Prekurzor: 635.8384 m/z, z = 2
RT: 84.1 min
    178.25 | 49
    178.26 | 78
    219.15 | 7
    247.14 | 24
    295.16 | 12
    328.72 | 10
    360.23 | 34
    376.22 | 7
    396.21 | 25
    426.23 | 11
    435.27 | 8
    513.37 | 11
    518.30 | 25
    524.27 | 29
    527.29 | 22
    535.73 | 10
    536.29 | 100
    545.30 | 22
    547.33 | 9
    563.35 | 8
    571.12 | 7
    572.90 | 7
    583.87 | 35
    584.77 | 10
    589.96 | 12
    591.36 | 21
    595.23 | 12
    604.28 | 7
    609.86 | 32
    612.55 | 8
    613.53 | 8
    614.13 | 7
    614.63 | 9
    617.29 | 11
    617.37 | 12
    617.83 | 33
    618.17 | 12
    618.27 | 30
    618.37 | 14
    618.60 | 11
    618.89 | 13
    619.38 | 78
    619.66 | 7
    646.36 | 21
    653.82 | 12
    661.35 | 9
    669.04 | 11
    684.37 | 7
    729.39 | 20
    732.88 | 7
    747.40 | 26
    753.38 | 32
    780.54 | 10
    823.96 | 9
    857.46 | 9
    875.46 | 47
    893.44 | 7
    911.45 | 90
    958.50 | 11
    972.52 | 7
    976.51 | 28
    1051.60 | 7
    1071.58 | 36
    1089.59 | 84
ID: VFIGTGATGATLY, almost certain
PTMs: none
Monoisotopic mass: 1269.6605 Da
Precursor mass error: +1.4 ppm
Share of listed intensity explained: 41%
Neutral mass: 1269.662 Da
Peak labels:
    178.25 | 49 (?)
    178.26 | 78 (?)
    219.15 | 7 (a2)
    247.14 | 24 (b2)
    295.16 | 12 (y2)
    328.72 | 10 (?)
    360.23 | 34 (b3)
    376.22 | 7 (?)
    396.21 | 25 (y3)
    426.23 | 11 (?)
    435.27 | 8 (?)
    513.37 | 11 (?)
    518.30 | 25 (b5)
    524.27 | 29 (y5)
    527.29 | 22 (?)
    535.73 | 10 (?)
    536.29 | 100 (?)
    545.30 | 22 (?)
    547.33 | 9 (?)
    563.35 | 8 (?)
    571.12 | 7 (?)
    572.90 | 7 (?)
    583.87 | 35 (?)
    584.77 | 10 (?)
    589.96 | 12 (?)
    591.36 | 21 (?)
    595.23 | 12 (?)
    604.28 | 7 (?)
    609.86 | 32 (?)
    612.55 | 8 (?)
    613.53 | 8 (?)
    614.13 | 7 (?)
    614.63 | 9 (?)
    617.29 | 11 (?)
    617.37 | 12 (?)
    617.83 | 33 (?)
    618.17 | 12 (?)
    618.27 | 30 (?)
    618.37 | 14 (?)
    618.60 | 11 (?)
    618.89 | 13 (?)
    619.38 | 78 (?)
    619.66 | 7 (?)
    646.36 | 21 (b7)
    653.82 | 12 (?)
    661.35 | 9 (?)
    669.04 | 11 (?)
    684.37 | 7 (?)
    729.39 | 20 (b8-H2O)
    732.88 | 7 (?)
    747.40 | 26 (b8)
    753.38 | 32 (y8)
    780.54 | 10 (?)
    823.96 | 9 (?)
    857.46 | 9 (b10-H2O)
    875.46 | 47 (b10)
    893.44 | 7 (y10-H2O)
    911.45 | 90 (y10)
    958.50 | 11 (b11-H2O)
    972.52 | 7 (?)
    976.51 | 28 (b11)
    1051.60 | 7 (?)
    1071.58 | 36 (b12-H2O)
    1089.59 | 84 (b12)

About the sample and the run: Taxonomy: Homo sapiens. Conditions of this sample: material: brain tumor tissue; clinical group: medulloblastoma; extract: HLA class I immunoprecipitation (W6/32). Sample preparation did not include digestion with a protease. Tandem mass spectra were obtained on Orbitrap Fusion Lumos by means of CID fragmentation.